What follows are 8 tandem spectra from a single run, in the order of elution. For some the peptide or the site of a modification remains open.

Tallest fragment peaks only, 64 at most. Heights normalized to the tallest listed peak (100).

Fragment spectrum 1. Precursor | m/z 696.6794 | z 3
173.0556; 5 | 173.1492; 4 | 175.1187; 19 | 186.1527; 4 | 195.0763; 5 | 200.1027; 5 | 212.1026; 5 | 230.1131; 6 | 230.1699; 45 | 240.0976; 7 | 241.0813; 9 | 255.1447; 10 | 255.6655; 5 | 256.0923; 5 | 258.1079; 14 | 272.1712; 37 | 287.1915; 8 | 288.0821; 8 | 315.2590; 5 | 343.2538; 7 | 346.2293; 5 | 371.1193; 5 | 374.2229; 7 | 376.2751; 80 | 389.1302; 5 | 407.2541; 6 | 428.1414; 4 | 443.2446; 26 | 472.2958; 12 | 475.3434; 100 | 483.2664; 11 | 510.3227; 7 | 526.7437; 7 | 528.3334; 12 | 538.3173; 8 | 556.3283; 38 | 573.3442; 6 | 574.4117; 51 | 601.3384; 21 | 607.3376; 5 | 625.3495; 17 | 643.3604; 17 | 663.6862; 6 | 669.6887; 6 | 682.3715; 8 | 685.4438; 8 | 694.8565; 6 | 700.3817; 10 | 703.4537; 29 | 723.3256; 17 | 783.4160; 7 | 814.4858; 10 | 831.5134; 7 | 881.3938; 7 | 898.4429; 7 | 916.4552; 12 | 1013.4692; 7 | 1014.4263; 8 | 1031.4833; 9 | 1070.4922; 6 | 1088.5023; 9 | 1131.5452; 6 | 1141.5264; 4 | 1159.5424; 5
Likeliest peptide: (tmt)-GSS(ph)LSGTDDGAQEVVK(tmt) (0.95)
Theoretical neutral mass: 2087.0189 Da
Bonds covered: 8 of 15
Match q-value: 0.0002
Fragment assignments:
173.0556; 5 = int DG | 173.1492; 4 = ? | 175.1187; 19 = ? | 186.1527; 4 = ? | 195.0763; 5 = ? | 200.1027; 5 = int AQ | 212.1026; 5 = ? | 230.1131; 6 = int QE-CO | 230.1699; 45 = intact tag | 240.0976; 7 = int QE-H2O | 241.0813; 9 = ? | 255.1447; 10 = ? | 255.6655; 5 = ? | 256.0923; 5 = ? | 258.1079; 14 = int QE | 272.1712; 37 = ? | 287.1915; 8 = b1 | 288.0821; 8 = int DDG | 315.2590; 5 = ? | 343.2538; 7 = ? | 346.2293; 5 = a2 | 371.1193; 5 = ? | 374.2229; 7 = b2 | 376.2751; 80 = y1 | 389.1302; 5 = int GTDD | 407.2541; 6 = y5-H2O++ | 428.1414; 4 = ? | 443.2446; 26 = b3-H3PO4 | 472.2958; 12 = ? | 475.3434; 100 = y2 | 483.2664; 11 = ? | 510.3227; 7 = ? | 526.7437; 7 = ? | 528.3334; 12 = ? | 538.3173; 8 = ? | 556.3283; 38 = b4-H3PO4 | 573.3442; 6 = ? | 574.4117; 51 = y3 | 601.3384; 21 = ? | 607.3376; 5 = ? | 625.3495; 17 = ? | 643.3604; 17 = b5-H3PO4 | 663.6862; 6 = ? | 669.6887; 6 = ? | 682.3715; 8 = ? | 685.4438; 8 = y4-H2O | 694.8565; 6 = ? | 700.3817; 10 = b6-H3PO4 | 703.4537; 29 = y4 | 723.3256; 17 = b5-H2O | 783.4160; 7 = ? | 814.4858; 10 = y5-NH3 | 831.5134; 7 = y5 | 881.3938; 7 = b7-H2O | 898.4429; 7 = ? | 916.4552; 12 = b8-H3PO4 | 1013.4692; 7 = ? | 1014.4263; 8 = b8 | 1031.4833; 9 = b9-H3PO4 | 1070.4922; 6 = ? | 1088.5023; 9 = b10-H3PO4 | 1131.5452; 6 = ? | 1141.5264; 4 = ? | 1159.5424; 5 = b11-H3PO4

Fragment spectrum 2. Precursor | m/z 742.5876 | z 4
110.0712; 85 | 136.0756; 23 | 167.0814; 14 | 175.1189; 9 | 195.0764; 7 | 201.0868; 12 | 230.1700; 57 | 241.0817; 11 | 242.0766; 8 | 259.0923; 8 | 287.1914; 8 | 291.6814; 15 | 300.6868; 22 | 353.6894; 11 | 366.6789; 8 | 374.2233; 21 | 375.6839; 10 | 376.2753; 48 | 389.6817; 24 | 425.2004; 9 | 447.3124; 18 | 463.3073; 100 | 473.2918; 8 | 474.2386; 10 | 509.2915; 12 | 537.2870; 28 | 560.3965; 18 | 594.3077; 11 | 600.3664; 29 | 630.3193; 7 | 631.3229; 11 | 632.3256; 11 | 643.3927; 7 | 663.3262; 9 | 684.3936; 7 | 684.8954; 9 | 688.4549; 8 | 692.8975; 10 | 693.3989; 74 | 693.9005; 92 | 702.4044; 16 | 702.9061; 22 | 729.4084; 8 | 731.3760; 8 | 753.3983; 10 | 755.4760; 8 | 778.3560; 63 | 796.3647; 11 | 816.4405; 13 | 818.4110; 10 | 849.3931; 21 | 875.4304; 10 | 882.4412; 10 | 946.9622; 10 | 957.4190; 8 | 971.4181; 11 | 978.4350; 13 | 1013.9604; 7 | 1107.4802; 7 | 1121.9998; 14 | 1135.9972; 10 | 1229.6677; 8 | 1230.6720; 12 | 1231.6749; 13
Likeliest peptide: (tmt)-GSYGS(ph)DAEEEEYRQQLSEHSK(tmt) (0.99)
Theoretical neutral mass: 2966.3337 Da
Bonds covered: 9 of 20
Fragment assignments:
110.0712; 85 = immonium H | 136.0756; 23 = immonium Y | 167.0814; 14 = ? | 175.1189; 9 = ? | 195.0764; 7 = ? | 201.0868; 12 = int AE | 230.1700; 57 = intact tag | 241.0817; 11 = int EE-H2O | 242.0766; 8 = ? | 259.0923; 8 = int EE | 287.1914; 8 = b1 | 291.6814; 15 = y3-H2O++ | 300.6868; 22 = y3++ | 353.6894; 11 = ? | 366.6789; 8 = ? | 374.2233; 21 = b2 | 375.6839; 10 = ? | 376.2753; 48 = y1 | 389.6817; 24 = ? | 425.2004; 9 = ? | 447.3124; 18 = ? | 463.3073; 100 = y2 | 473.2918; 8 = ? | 474.2386; 10 = ? | 509.2915; 12 = a3 | 537.2870; 28 = b3 | 560.3965; 18 = ? | 594.3077; 11 = b4 | 600.3664; 29 = y3 | 630.3193; 7 = ? | 631.3229; 11 = ? | 632.3256; 11 = ? | 643.3927; 7 = ? | 663.3262; 9 = b5-H3PO4 | 684.3936; 7 = ? | 684.8954; 9 = ? | 688.4549; 8 = ? | 692.8975; 10 = ? | 693.3989; 74 = ? | 693.9005; 92 = ? | 702.4044; 16 = ? | 702.9061; 22 = ? | 729.4084; 8 = y4 | 731.3760; 8 = ? | 753.3983; 10 = ? | 755.4760; 8 = ? | 778.3560; 63 = b6-H3PO4 | 796.3647; 11 = ? | 816.4405; 13 = y5 | 818.4110; 10 = ? | 849.3931; 21 = b7-H3PO4 | 875.4304; 10 = ? | 882.4412; 10 = ? | 946.9622; 10 = ? | 957.4190; 8 = ? | 971.4181; 11 = ? | 978.4350; 13 = b8-H3PO4 | 1013.9604; 7 = ? | 1107.4802; 7 = b9-H3PO4 | 1121.9998; 14 = ? | 1135.9972; 10 = ? | 1229.6677; 8 = ? | 1230.6720; 12 = ? | 1231.6749; 13 = ?

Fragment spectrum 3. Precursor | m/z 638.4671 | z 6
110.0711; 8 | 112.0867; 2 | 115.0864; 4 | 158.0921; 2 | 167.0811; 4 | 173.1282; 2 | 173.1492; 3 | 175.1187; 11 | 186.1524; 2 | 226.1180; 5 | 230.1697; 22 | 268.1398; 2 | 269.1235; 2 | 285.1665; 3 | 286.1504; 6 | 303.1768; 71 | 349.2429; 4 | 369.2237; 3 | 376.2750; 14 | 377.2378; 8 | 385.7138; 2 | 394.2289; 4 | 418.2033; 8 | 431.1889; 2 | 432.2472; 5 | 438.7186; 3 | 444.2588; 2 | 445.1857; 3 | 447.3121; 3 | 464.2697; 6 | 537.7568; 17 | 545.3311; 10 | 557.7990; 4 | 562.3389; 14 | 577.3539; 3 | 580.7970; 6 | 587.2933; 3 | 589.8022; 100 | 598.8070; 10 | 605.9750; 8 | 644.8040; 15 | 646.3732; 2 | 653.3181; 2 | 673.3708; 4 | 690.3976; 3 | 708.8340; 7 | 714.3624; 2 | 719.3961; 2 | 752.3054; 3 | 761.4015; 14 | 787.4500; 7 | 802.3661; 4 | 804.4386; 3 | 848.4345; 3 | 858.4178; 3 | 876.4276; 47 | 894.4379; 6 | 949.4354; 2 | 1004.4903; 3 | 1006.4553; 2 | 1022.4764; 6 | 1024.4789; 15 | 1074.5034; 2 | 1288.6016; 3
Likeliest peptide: (tmt)-REESPMDVDQPSPSAQDTQSIASDGT(ph)PQGEK(tmt) (0.30) / (tmt)-REESPMDVDQPS(ph)PSAQDTQSIASDGTPQGEK(tmt) (0.20) / (tmt)-REESPMDVDQPSPSAQDTQSIAS(ph)DGTPQGEK(tmt) (0.15) / (tmt)-REESPMDVDQPSPSAQDTQS(ph)IASDGTPQGEK(tmt) (0.10) / none of these (0.25)
Fragment assignments (best match):
110.0711; 8 = ? | 112.0867; 2 = immonium R-NH3 | 115.0864; 4 = ? | 158.0921; 2 = ? | 167.0811; 4 = ? | 173.1282; 2 = ? | 173.1492; 3 = ? | 175.1187; 11 = ? | 186.1524; 2 = ? | 226.1180; 5 = ? | 230.1697; 22 = intact tag | 268.1398; 2 = ? | 269.1235; 2 = ? | 285.1665; 3 = ? | 286.1504; 6 = ? | 303.1768; 71 = ? | 349.2429; 4 = ? | 369.2237; 3 = ? | 376.2750; 14 = y1 | 377.2378; 8 = ? | 385.7138; 2 = y5-NH3++ | 394.2289; 4 = y5++ | 418.2033; 8 = ? | 431.1889; 2 = ? | 432.2472; 5 = ? | 438.7186; 3 = ? | 444.2588; 2 = ? | 445.1857; 3 = ? | 447.3121; 3 = ? | 464.2697; 6 = ? | 537.7568; 17 = b7++ | 545.3311; 10 = ? | 557.7990; 4 = ? | 562.3389; 14 = y3 | 577.3539; 3 = ? | 580.7970; 6 = ? | 587.2933; 3 = b8++ | 589.8022; 100 = ? | 598.8070; 10 = ? | 605.9750; 8 = ? | 644.8040; 15 = b9++ | 646.3732; 2 = ? | 653.3181; 2 = ? | 673.3708; 4 = y4-NH3 | 690.3976; 3 = y4 | 708.8340; 7 = b10++ | 714.3624; 2 = b4-NH3 | 719.3961; 2 = ? | 752.3054; 3 = ? | 761.4015; 14 = ? | 787.4500; 7 = y5 | 802.3661; 4 = ? | 804.4386; 3 = ? | 848.4345; 3 = ? | 858.4178; 3 = ? | 876.4276; 47 = ? | 894.4379; 6 = ? | 949.4354; 2 = ? | 1004.4903; 3 = ? | 1006.4553; 2 = ? | 1022.4764; 6 = ? | 1024.4789; 15 = ? | 1074.5034; 2 = b7 | 1288.6016; 3 = b9

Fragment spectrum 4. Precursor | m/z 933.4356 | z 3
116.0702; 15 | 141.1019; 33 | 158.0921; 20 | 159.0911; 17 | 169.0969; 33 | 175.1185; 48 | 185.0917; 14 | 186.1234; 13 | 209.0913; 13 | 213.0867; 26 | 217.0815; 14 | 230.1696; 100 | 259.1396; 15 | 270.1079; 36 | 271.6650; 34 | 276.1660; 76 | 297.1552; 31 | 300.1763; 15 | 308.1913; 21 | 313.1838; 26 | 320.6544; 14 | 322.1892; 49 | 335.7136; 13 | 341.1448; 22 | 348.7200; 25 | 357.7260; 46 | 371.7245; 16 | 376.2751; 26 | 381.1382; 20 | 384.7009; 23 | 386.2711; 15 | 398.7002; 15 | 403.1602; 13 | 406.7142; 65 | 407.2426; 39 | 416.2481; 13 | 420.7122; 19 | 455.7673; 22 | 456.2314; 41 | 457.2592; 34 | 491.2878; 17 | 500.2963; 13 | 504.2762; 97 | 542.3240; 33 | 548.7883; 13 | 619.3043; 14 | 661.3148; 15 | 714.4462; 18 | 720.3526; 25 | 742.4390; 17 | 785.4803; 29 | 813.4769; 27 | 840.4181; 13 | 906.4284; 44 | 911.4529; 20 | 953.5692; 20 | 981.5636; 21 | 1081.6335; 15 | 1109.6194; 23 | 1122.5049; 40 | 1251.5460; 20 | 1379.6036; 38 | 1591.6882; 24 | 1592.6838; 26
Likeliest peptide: (tmt)-RSS(ph)TVAPAQPDGAESEWTDVETR (0.70) / (tmt)-RS(ph)STVAPAQPDGAESEWTDVETR (0.25)
Fragment assignments (best match):
116.0702; 15 = ? | 141.1019; 33 = int AP-CO | 158.0921; 20 = y1-NH3 | 159.0911; 17 = immonium W | 169.0969; 33 = int AP | 175.1185; 48 = y1 | 185.0917; 14 = int PD-CO | 186.1234; 13 = ? | 209.0913; 13 = ? | 213.0867; 26 = int PD | 217.0815; 14 = int ES | 230.1696; 100 = intact tag | 259.1396; 15 = y2-NH3 | 270.1079; 36 = int PDG | 271.6650; 34 = b3-H3PO4++ | 276.1660; 76 = y2 | 297.1552; 31 = int PAQ | 300.1763; 15 = ? | 308.1913; 21 = ? | 313.1838; 26 = ? | 320.6544; 14 = b3++ | 322.1892; 49 = b4-H3PO4++ | 335.7136; 13 = ? | 341.1448; 22 = int QPD | 348.7200; 25 = ? | 357.7260; 46 = ? | 371.7245; 16 = b5-H3PO4++ | 376.2751; 26 = ? | 381.1382; 20 = ? | 384.7009; 23 = ? | 386.2711; 15 = b1 | 398.7002; 15 = ? | 403.1602; 13 = int SEW | 406.7142; 65 = ? | 407.2426; 39 = b6-H3PO4++ | 416.2481; 13 = ? | 420.7122; 19 = b5++ | 455.7673; 22 = b7-H3PO4++ | 456.2314; 41 = b6++ | 457.2592; 34 = ? | 491.2878; 17 = b8-H3PO4++ | 500.2963; 13 = ? | 504.2762; 97 = y4 | 542.3240; 33 = b3-H3PO4 | 548.7883; 13 = ? | 619.3043; 14 = y5 | 661.3148; 15 = ? | 714.4462; 18 = ? | 720.3526; 25 = y6 | 742.4390; 17 = b5-H3PO4 | 785.4803; 29 = ? | 813.4769; 27 = b6-H3PO4 | 840.4181; 13 = b5 | 906.4284; 44 = y7 | 911.4529; 20 = b6 | 953.5692; 20 = ? | 981.5636; 21 = b8-H3PO4 | 1081.6335; 15 = ? | 1109.6194; 23 = b9-H3PO4 | 1122.5049; 40 = y9 | 1251.5460; 20 = y10 | 1379.6036; 38 = y12 | 1591.6882; 24 = y14 | 1592.6838; 26 = y14 isotope

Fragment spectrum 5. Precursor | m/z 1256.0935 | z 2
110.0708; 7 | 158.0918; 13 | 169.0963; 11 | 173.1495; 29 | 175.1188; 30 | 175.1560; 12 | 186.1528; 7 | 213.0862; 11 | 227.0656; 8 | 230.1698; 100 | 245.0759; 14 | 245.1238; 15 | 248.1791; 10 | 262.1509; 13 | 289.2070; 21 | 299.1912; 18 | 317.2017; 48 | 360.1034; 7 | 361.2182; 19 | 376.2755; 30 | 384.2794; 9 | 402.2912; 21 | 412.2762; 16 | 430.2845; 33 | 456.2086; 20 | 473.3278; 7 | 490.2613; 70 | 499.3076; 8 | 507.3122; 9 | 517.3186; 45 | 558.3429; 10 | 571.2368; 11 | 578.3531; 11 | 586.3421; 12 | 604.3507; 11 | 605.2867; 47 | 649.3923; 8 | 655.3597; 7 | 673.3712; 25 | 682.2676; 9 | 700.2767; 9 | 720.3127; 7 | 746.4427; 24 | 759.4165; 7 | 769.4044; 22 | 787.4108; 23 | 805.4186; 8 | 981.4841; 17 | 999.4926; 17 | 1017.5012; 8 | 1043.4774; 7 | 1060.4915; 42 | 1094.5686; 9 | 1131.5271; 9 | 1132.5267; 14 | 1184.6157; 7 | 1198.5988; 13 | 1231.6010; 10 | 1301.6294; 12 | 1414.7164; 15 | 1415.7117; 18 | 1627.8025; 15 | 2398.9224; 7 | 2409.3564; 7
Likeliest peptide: (tmt)-SISSS(ph)NPDLAVAPGSVDDEVSR (0.95)
Theoretical neutral mass: 2510.1740 Da
Bonds covered: 14 of 21
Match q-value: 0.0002
Fragment assignments:
110.0708; 7 = ? | 158.0918; 13 = y1-NH3 | 169.0963; 11 = int AP | 173.1495; 29 = ? | 175.1188; 30 = y1 | 175.1560; 12 = ? | 186.1528; 7 = ? | 213.0862; 11 = int PD | 227.0656; 8 = int DE-H2O | 230.1698; 100 = intact tag | 245.0759; 14 = int DE | 245.1238; 15 = y2-NH3 | 248.1791; 10 = ? | 262.1509; 13 = y2 | 289.2070; 21 = a1 | 299.1912; 18 = ? | 317.2017; 48 = b1 | 360.1034; 7 = int DDE | 361.2182; 19 = y3 | 376.2755; 30 = ? | 384.2794; 9 = ? | 402.2912; 21 = a2 | 412.2762; 16 = b2-H2O | 430.2845; 33 = b2 | 456.2086; 20 = int PGSVD | 473.3278; 7 = ? | 490.2613; 70 = y4 | 499.3076; 8 = b3-H2O | 507.3122; 9 = ? | 517.3186; 45 = b3 | 558.3429; 10 = ? | 571.2368; 11 = int PGSVDD | 578.3531; 11 = ? | 586.3421; 12 = b4-H2O | 604.3507; 11 = b4 | 605.2867; 47 = y5 | 649.3923; 8 = ? | 655.3597; 7 = ? | 673.3712; 25 = b5-H3PO4 | 682.2676; 9 = ? | 700.2767; 9 = ? | 720.3127; 7 = y6 | 746.4427; 24 = ? | 759.4165; 7 = ? | 769.4044; 22 = ? | 787.4108; 23 = b6-H3PO4 | 805.4186; 8 = ? | 981.4841; 17 = ? | 999.4926; 17 = b8-H3PO4 | 1017.5012; 8 = ? | 1043.4774; 7 = ? | 1060.4915; 42 = y10 | 1094.5686; 9 = ? | 1131.5271; 9 = y11 | 1132.5267; 14 = ? | 1184.6157; 7 = ? | 1198.5988; 13 = ? | 1231.6010; 10 = ? | 1301.6294; 12 = y13 | 1414.7164; 15 = y14 | 1415.7117; 18 = y14 isotope | 1627.8025; 15 = ? | 2398.9224; 7 = ? | 2409.3564; 7 = ?

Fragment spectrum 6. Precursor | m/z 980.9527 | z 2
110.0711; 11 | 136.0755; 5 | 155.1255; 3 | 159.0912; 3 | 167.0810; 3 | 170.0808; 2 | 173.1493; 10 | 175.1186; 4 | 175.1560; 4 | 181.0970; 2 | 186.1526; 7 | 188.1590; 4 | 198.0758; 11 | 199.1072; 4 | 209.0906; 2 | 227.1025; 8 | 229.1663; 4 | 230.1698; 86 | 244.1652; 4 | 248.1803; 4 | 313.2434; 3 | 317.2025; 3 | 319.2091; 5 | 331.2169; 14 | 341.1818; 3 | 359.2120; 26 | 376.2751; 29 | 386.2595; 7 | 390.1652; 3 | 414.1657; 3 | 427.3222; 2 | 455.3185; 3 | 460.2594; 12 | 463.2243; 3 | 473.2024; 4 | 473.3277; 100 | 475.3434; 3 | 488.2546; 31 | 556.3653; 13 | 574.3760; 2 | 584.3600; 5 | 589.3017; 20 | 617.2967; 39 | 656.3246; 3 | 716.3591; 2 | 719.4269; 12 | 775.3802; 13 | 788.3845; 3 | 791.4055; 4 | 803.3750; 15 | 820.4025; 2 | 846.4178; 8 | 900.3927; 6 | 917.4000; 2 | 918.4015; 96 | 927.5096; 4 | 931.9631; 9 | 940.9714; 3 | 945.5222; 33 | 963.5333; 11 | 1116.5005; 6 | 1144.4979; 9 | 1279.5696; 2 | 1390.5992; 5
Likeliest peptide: (tmt)-EEEWDPEYT(ph)PK(tmt) (0.99)
Theoretical neutral mass: 1959.8909 Da
Bonds covered: 8 of 10
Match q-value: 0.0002
Fragment assignments:
110.0711; 11 = ? | 136.0755; 5 = immonium Y | 155.1255; 3 = ? | 159.0912; 3 = immonium W | 167.0810; 3 = ? | 170.0808; 2 = ? | 173.1493; 10 = ? | 175.1186; 4 = ? | 175.1560; 4 = ? | 181.0970; 2 = ? | 186.1526; 7 = ? | 188.1590; 4 = ? | 198.0758; 11 = ? | 199.1072; 4 = int PE-CO | 209.0906; 2 = int PE-H2O | 227.1025; 8 = int PE | 229.1663; 4 = ? | 230.1698; 86 = intact tag | 244.1652; 4 = ? | 248.1803; 4 = ? | 313.2434; 3 = ? | 317.2025; 3 = ? | 319.2091; 5 = ? | 331.2169; 14 = a1 | 341.1818; 3 = ? | 359.2120; 26 = b1 | 376.2751; 29 = y1 | 386.2595; 7 = ? | 390.1652; 3 = int PEY | 414.1657; 3 = ? | 427.3222; 2 = ? | 455.3185; 3 = y2-H2O | 460.2594; 12 = a2 | 463.2243; 3 = ? | 473.2024; 4 = ? | 473.3277; 100 = y2 | 475.3434; 3 = ? | 488.2546; 31 = b2 | 556.3653; 13 = y3-H3PO4 | 574.3760; 2 = ? | 584.3600; 5 = ? | 589.3017; 20 = a3 | 617.2967; 39 = b3 | 656.3246; 3 = ? | 716.3591; 2 = ? | 719.4269; 12 = y4-H3PO4 | 775.3802; 13 = a4 | 788.3845; 3 = ? | 791.4055; 4 = ? | 803.3750; 15 = b4 | 820.4025; 2 = ? | 846.4178; 8 = ? | 900.3927; 6 = b5-H2O | 917.4000; 2 = ? | 918.4015; 96 = b5 | 927.5096; 4 = ? | 931.9631; 9 = parent-H3PO4++ | 940.9714; 3 = ? | 945.5222; 33 = y6-H3PO4 | 963.5333; 11 = ? | 1116.5005; 6 = a7 | 1144.4979; 9 = b7 | 1279.5696; 2 = ? | 1390.5992; 5 = b9-H3PO4

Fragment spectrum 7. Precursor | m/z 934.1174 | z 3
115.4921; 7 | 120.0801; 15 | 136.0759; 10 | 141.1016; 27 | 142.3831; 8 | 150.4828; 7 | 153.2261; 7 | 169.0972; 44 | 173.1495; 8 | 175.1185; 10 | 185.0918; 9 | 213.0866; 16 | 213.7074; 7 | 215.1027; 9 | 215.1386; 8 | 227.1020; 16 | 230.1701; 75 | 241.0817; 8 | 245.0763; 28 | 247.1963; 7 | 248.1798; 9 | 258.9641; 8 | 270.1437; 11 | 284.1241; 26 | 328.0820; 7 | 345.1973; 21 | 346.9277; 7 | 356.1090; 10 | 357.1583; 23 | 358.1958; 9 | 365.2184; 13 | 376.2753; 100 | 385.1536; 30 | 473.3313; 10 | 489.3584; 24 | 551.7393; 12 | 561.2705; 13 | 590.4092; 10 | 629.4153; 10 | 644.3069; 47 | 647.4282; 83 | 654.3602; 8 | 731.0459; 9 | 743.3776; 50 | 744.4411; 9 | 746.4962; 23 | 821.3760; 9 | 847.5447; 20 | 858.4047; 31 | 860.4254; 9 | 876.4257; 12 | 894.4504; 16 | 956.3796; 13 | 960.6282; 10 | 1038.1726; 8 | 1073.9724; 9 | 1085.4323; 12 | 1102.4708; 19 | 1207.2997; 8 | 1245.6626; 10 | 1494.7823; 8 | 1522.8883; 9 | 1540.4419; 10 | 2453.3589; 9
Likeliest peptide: (tmt)-DSET(ph)VDEDEEVDPALTVGTIK(tmt) (0.99)
Theoretical neutral mass: 2799.3356 Da
Bonds covered: 11 of 20
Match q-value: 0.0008
Fragment assignments:
115.4921; 7 = ? | 120.0801; 15 = ? | 136.0759; 10 = ? | 141.1016; 27 = int PA-CO | 142.3831; 8 = ? | 150.4828; 7 = ? | 153.2261; 7 = ? | 169.0972; 44 = int PA | 173.1495; 8 = ? | 175.1185; 10 = ? | 185.0918; 9 = int DP-CO | 213.0866; 16 = int DP | 213.7074; 7 = ? | 215.1027; 9 = int VD | 215.1386; 8 = int LT | 227.1020; 16 = ? | 230.1701; 75 = intact tag | 241.0817; 8 = ? | 245.0763; 28 = int DE | 247.1963; 7 = ? | 248.1798; 9 = ? | 258.9641; 8 = ? | 270.1437; 11 = ? | 284.1241; 26 = int DPA | 328.0820; 7 = ? | 345.1973; 21 = b1 | 346.9277; 7 = ? | 356.1090; 10 = ? | 357.1583; 23 = ? | 358.1958; 9 = ? | 365.2184; 13 = ? | 376.2753; 100 = y1 | 385.1536; 30 = ? | 473.3313; 10 = ? | 489.3584; 24 = y2 | 551.7393; 12 = ? | 561.2705; 13 = b3 | 590.4092; 10 = y3 | 629.4153; 10 = y4-H2O | 644.3069; 47 = b4-H3PO4 | 647.4282; 83 = y4 | 654.3602; 8 = ? | 731.0459; 9 = ? | 743.3776; 50 = b5-H3PO4 | 744.4411; 9 = ? | 746.4962; 23 = y5 | 821.3760; 9 = ? | 847.5447; 20 = y6 | 858.4047; 31 = b6-H3PO4 | 860.4254; 9 = ? | 876.4257; 12 = ? | 894.4504; 16 = ? | 956.3796; 13 = b6 | 960.6282; 10 = y7 | 1038.1726; 8 = ? | 1073.9724; 9 = ? | 1085.4323; 12 = b7 | 1102.4708; 19 = b8-H3PO4 | 1207.2997; 8 = ? | 1245.6626; 10 = ? | 1494.7823; 8 = ? | 1522.8883; 9 = ? | 1540.4419; 10 = ? | 2453.3589; 9 = ?

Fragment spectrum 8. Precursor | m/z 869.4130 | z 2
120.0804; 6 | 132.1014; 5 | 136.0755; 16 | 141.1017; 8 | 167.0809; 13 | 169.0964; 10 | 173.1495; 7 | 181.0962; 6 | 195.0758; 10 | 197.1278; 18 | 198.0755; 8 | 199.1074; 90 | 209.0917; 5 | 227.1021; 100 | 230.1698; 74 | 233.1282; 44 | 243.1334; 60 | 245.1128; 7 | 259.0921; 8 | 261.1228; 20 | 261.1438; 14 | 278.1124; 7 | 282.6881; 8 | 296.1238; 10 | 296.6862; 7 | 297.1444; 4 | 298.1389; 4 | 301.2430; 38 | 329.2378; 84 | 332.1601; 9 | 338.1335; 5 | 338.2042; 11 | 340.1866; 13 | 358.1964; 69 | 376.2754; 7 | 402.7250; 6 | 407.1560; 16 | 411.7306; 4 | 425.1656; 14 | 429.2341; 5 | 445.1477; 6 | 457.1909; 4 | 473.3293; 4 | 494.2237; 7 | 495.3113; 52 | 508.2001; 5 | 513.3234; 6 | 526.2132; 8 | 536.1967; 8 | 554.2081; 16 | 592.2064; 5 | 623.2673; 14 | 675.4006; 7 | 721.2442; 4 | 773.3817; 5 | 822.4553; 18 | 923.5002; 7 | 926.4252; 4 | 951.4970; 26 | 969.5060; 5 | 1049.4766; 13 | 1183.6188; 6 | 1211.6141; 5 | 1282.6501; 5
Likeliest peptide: (tmt)-VPS(ph)PTEEPYAPEL (0.85) / (tmt)-VPSPT(ph)EEPYAPEL (0.15)
Theoretical neutral mass: 1736.8113 Da
Bonds covered: 6 of 12
Fragment assignments (best match):
120.0804; 6 = ? | 132.1014; 5 = y1 | 136.0755; 16 = immonium Y | 141.1017; 8 = ? | 167.0809; 13 = ? | 169.0964; 10 = ? | 173.1495; 7 = ? | 181.0962; 6 = ? | 195.0758; 10 = ? | 197.1278; 18 = ? | 198.0755; 8 = ? | 199.1074; 90 = ? | 209.0917; 5 = ? | 227.1021; 100 = ? | 230.1698; 74 = intact tag | 233.1282; 44 = ? | 243.1334; 60 = y2-H2O | 245.1128; 7 = ? | 259.0921; 8 = ? | 261.1228; 20 = ? | 261.1438; 14 = y2 | 278.1124; 7 = ? | 282.6881; 8 = ? | 296.1238; 10 = ? | 296.6862; 7 = ? | 297.1444; 4 = ? | 298.1389; 4 = int APE | 301.2430; 38 = a1 | 329.2378; 84 = b1 | 332.1601; 9 = int PYA | 338.1335; 5 = ? | 338.2042; 11 = ? | 340.1866; 13 = y3-H2O | 358.1964; 69 = y3 | 376.2754; 7 = ? | 402.7250; 6 = ? | 407.1560; 16 = ? | 411.7306; 4 = ? | 425.1656; 14 = ? | 429.2341; 5 = y4 | 445.1477; 6 = ? | 457.1909; 4 = int PTEE | 473.3293; 4 = ? | 494.2237; 7 = ? | 495.3113; 52 = b3-H3PO4 | 508.2001; 5 = ? | 513.3234; 6 = ? | 526.2132; 8 = ? | 536.1967; 8 = ? | 554.2081; 16 = ? | 592.2064; 5 = ? | 623.2673; 14 = ? | 675.4006; 7 = ? | 721.2442; 4 = int PS(ph)PTEE | 773.3817; 5 = b5-H2O | 822.4553; 18 = b6-H3PO4 | 923.5002; 7 = ? | 926.4252; 4 = ? | 951.4970; 26 = b7-H3PO4 | 969.5060; 5 = ? | 1049.4766; 13 = b7 | 1183.6188; 6 = ? | 1211.6141; 5 = b9-H3PO4 | 1282.6501; 5 = b10-H3PO4

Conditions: Species sampled: Homo sapiens. Digestion enzyme: trypsin. Which instrument? Q Exactive.